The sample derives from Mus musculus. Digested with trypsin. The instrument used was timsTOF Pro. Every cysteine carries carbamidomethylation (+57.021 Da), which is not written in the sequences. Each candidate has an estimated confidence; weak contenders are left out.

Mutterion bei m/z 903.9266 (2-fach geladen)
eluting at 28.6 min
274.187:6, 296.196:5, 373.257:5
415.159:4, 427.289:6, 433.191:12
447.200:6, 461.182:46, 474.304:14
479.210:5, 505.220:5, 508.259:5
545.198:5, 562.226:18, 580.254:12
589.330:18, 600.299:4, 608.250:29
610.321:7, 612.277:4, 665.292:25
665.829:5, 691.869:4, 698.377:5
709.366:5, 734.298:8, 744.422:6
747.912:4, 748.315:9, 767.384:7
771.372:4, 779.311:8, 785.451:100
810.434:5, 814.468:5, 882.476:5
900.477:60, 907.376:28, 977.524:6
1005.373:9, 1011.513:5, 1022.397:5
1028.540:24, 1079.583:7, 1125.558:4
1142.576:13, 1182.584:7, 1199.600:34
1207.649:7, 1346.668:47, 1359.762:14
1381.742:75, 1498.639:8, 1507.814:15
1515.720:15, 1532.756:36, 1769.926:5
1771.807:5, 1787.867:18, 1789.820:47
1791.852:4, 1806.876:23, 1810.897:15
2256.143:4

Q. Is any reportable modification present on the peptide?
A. Yes, namely cyclisation to pyroglutamate on the N-terminus.

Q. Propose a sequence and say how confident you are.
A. {"(pyro)-QYWFGNQDPVDTVVR": "confident, 99%"}

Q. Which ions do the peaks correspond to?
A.
ion	m/z
y2 +VR	274.187
y3 +V	373.257
y4 +T	474.304
y5 +D	589.330
y7 +PV	785.451
y8 +D	900.477
y9 +Q	1028.540
y10 +N	1142.576
y11 +G	1199.600
y11^2+	600.299
y12 +F	1346.668
y13 +W	1532.756
b3 +(pyro)-QYW	461.182
b4 +F	608.250
b6 +GN	779.311
b7 +Q	907.376
b8 +D	1022.397
y8-18	882.476
y9-17	1011.513
y10-17	1125.558
y11-17	1182.584
y13-17	1515.720
b8-17	1005.373
a3	433.191
a4	580.254
internal-GNQD	415.159
internal-FGNQ	447.200
internal-WFGN	505.220

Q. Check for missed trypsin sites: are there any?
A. There are none.

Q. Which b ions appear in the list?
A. b3, b4, b6, b7 and b8.

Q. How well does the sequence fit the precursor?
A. Error +0.7 ppm vs. calculated m/z 903.9259.